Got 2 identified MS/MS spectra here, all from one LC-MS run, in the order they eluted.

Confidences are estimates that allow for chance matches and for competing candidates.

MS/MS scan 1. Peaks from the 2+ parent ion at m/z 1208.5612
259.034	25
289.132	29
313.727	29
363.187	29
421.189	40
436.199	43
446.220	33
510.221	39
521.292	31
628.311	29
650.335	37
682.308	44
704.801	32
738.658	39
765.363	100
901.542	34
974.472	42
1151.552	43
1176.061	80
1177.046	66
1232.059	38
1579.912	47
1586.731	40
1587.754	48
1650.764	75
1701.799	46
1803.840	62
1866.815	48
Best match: KC[Carbamidomethyl]FITN[Deamidated]GGIASFYC[Carbamidomethyl]ITAM[Oxidation]TDK with an M+1 precursor (prob. 0.85) / other (prob. 0.15)
Organism: Anaerostipes caccae
Residues whose order the peaks leave open: K1-C2, G7-I15, T16-A17, T19-K21
Fragment matches: {"b(2)": 289.13, "y(3)": 363.19, "internal C[Carbamidomethyl]FI": 421.19, "b(3)": 436.20, "y(4)-CH4SO": 446.22, "y(4)": 510.22, "b(5)": 650.34, "y(6)": 682.31, "b(6)": 765.36, "b(9)-H2O": 974.47, "p-CH4SO++": 1176.06, "y(15)": 1650.76, "y(17)": 1866.82}

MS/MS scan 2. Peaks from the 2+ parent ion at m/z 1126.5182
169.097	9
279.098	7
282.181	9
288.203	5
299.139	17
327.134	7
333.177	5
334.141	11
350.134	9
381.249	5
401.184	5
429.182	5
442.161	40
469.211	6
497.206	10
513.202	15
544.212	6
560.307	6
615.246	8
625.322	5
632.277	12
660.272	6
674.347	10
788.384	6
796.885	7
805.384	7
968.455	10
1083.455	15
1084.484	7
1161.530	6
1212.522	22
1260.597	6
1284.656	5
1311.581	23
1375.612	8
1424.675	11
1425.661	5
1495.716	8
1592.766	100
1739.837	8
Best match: YYDAFPAIVEDYMNQVN[Deamidated]AK (prob. 0.90)
Precursor error: +3.3 ppm
Organism: Anaerostipes caccae
Residues whose order the peaks leave open: E10-D11, Q15-V16, N17-K19
Fragment matches: {"internal PA": 169.10, "internal YD": 279.10, "internal PAI": 282.18, "a(2)": 299.14, "b(2)": 327.13, "y(3)": 333.18, "internal DAF": 334.14, "internal YDA": 350.13, "internal PAIV": 381.25, "b(3)": 442.16, "internal YDAF": 497.21, "b(4)": 513.20, "y(5)": 560.31, "internal PAIVED": 625.32, "a(5)": 632.28, "b(5)": 660.27, "y(6)": 674.35, "y(14)++": 796.89, "y(7)": 805.38, "y(8)": 968.46, "y(10)": 1212.52, "y(11)": 1311.58, "y(12)": 1424.68, "y(13)": 1495.72, "y(14)": 1592.77, "y(15)": 1739.84}

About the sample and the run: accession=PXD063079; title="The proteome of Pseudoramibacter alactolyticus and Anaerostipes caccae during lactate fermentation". The study covers Anaerostipes caccae and Pseudoramibacter alactolyticus. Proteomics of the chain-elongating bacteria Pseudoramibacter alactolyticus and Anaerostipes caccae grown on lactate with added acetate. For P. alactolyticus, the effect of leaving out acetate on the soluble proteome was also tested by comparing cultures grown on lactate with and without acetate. Sample details: material: cells; time: mid-exponential phase. Digestion: trypsin. Instrument: Q Exactive, HCD.